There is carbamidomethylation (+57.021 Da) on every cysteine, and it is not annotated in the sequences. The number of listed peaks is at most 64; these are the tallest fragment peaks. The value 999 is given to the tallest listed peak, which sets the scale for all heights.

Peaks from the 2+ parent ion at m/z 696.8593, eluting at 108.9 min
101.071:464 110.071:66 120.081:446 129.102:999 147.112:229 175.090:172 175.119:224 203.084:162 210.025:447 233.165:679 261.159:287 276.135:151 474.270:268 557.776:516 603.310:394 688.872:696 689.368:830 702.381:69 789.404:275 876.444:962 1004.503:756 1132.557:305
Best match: IFQQSSVEGLER
Reliability: 0.50
Other possibilities: LFQQSSVEGLER (0.50)
Precursor neutral mass: 1391.704 Da
Peaks accounted for, taking the likeliest candidate: y1 +R (175.12) | y4 +GLE (474.27) | y5 +E (603.31) | y6 +V (702.38) | y7 +S (789.40) | y8 +S (876.44) | y9 +Q (1004.50) | y10 +Q (1132.56) | b2 +IF (261.16) | y10-H2O^2 (557.78) | a2 (233.17) | int. FQ (276.14) | Q immonium (101.07) | F immonium (120.08)

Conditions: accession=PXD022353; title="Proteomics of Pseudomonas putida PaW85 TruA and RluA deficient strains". The sample was prepared from Pseudomonas putida KT2440. The digest was prepared with trypsin. Mass spectrometer used: LTQ Orbitrap XL.